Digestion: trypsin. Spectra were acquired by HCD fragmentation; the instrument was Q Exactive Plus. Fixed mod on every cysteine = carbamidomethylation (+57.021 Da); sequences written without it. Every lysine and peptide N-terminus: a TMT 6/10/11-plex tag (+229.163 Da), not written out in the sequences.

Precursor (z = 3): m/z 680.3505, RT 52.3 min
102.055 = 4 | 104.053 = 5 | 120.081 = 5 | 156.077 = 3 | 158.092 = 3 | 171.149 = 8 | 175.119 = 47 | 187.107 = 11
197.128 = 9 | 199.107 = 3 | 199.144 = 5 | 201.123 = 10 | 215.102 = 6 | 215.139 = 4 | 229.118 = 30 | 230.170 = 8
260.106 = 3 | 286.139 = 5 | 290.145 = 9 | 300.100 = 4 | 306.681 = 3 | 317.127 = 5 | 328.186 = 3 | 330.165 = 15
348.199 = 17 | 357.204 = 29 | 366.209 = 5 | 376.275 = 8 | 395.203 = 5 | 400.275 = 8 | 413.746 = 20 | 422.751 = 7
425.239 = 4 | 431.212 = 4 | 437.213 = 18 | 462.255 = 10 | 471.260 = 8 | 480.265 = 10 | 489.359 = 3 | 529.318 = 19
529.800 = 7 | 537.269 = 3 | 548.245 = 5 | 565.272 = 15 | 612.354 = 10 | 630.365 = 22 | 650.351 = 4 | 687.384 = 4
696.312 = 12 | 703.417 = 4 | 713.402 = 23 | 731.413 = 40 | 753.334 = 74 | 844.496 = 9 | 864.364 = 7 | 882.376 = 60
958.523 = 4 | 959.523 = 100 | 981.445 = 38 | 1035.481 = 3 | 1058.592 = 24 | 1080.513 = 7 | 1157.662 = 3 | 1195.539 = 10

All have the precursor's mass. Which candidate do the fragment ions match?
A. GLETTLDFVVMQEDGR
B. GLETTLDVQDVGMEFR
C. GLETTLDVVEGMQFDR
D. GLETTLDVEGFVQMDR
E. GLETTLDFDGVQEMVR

It is C, GLETTLDVVEGMQFDR.

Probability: 99%
Labelled peaks:
* 959.523 = b_7+
* 753.334 = y_6+
* 882.376 = y_7+
* 175.119 = y_1+
* 731.413 = b_5+
* 981.445 = y_8+
* 229.118 = internal-LD
* 1058.592 = b_8+
* 713.402 = b_5-H2O+
* 630.365 = b_4+
* 529.318 = b_3+
* 437.213 = y_3+
* 565.272 = y_4+
* 330.165 = internal-TLD
* 696.312 = y_5+
* 187.107 = internal-DV-CO
* 201.123 = internal-LD-CO
* 612.354 = b_4-H2O+
* 1195.539 = y_10+
* 290.145 = y_2+
* 844.496 = b_6+
* 197.128 = internal-TL-H2O
* 230.170 = cleaved tag
* 400.275 = b_2+
* 171.149 = internal-VV-CO
* 864.364 = y_7-H2O+
* 1080.513 = y_9+
* 215.102 = internal-DV
* 317.127 = internal-GMQ
* 286.139 = internal-VEG
* 120.081 = imm. F
* 548.245 = y_4-NH3+
* 199.144 = internal-VV
* 104.053 = imm. M
* 102.055 = imm. E
* 215.139 = internal-TL
* 431.212 = internal-TTLD
* 703.417 = a_5+
* 328.186 = internal-LDV
* 1157.662 = b_9+
* 158.092 = y_1-NH3+
* 260.106 = internal-MQ